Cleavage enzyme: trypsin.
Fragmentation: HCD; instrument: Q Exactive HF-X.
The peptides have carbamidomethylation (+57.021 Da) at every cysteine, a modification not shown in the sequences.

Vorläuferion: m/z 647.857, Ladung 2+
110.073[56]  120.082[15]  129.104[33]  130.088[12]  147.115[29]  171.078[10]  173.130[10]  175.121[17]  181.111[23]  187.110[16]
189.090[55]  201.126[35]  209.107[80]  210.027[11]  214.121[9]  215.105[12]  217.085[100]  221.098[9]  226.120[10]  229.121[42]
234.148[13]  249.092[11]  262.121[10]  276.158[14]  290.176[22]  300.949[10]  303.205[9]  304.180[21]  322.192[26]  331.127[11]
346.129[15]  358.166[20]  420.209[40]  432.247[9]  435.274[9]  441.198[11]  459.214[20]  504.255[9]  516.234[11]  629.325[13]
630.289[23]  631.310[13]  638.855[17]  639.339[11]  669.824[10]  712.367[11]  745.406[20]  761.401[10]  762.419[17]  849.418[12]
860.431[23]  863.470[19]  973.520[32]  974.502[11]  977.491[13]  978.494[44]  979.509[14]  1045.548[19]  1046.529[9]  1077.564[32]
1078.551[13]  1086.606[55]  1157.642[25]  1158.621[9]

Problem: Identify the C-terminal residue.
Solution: R = arginine.

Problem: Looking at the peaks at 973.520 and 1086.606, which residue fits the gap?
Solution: gap=113.086; residue=leucine or isoleucine (L/I); residue mass=113.084

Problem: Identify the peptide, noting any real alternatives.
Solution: HALIDQLSGGQR
How sure: 99%
Alternatives: nothing close

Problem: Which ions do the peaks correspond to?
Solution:
ion	m/z
imm H	110.073
y1+	175.121
a2+	181.111
b2+	209.107
b3-H2O+	304.180
b3+	322.192
b4+	435.274
y5+	504.255
precursor-H2O++	638.855
precursor-NH3++	639.339
y7+	745.406
y8+	860.431
y9+	973.520
y10+	1086.606
y11+	1157.642

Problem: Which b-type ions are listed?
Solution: b2, b3 and b4.

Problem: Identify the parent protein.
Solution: ABC transporter ATP-binding protein (fhuC, A0A1D2LKN1, Brochothrix thermosphacta), residues 133 to 144.

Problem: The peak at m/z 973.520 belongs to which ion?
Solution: The annotation at m/z 973.520 is y9+, which stands for the last 9 residues (IDQLSGGQR), charge 1+.

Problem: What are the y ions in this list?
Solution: y1, y5, y7, y8, y9, y10 and y11.